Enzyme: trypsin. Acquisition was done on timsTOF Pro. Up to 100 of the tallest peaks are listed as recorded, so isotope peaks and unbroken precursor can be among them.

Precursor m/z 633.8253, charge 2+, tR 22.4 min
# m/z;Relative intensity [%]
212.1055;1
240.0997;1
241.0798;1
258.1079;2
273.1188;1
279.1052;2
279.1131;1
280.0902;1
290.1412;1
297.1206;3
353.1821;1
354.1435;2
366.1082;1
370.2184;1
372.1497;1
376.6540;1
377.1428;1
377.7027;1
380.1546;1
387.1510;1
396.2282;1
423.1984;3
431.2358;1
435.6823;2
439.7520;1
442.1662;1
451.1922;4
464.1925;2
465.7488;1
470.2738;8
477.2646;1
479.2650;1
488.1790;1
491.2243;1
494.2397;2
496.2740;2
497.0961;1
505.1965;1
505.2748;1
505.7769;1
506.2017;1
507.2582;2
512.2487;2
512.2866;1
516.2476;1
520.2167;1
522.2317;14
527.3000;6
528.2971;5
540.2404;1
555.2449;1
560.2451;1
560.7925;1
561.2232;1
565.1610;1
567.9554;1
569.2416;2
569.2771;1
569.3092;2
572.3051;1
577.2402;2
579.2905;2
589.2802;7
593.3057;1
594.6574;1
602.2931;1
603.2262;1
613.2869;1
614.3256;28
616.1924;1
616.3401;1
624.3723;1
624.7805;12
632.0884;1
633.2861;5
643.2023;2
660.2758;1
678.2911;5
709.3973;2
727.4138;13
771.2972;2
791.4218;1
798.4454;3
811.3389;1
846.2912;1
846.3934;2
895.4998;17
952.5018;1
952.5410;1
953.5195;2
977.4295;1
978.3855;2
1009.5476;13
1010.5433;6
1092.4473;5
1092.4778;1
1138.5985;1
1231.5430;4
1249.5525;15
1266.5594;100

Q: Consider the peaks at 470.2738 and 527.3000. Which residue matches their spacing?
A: Difference 57.0262, in line with glycine (G) (residue mass 57.0215).

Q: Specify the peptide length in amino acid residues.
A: Residues: 13.

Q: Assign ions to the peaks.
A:
470.2738	y4
527.3000	y5 +G
614.3256	y6 +S
727.4138	y7 +L
798.4454	y8 +A
895.4998	y9 +P
1009.5476	y11 +GG
505.2748	y11²⁺
569.3092	y12²⁺ +Q
258.1079	b2 +EQ
372.1497	b4 +GG
540.2404	b6 +PA
709.3973	y7-H2O
496.2740	y11-H2O²⁺
560.7925	y12-NH3²⁺
240.0997	b2-H2O
241.0798	b2-NH3
297.1206	b3-H2O
354.1435	b4-H2O
451.1922	b5-H2O
522.2317	b6-H2O
512.2487	a6
353.1821	int GPPT
505.7769	y11²⁺ iso1
1010.5433	y11 iso1

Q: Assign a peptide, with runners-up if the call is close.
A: EQGGPALSGPPTR
Reliability: near certain

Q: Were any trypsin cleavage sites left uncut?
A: No missed sites.

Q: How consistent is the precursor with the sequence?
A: Error -0.3 ppm vs. calculated m/z 633.8255.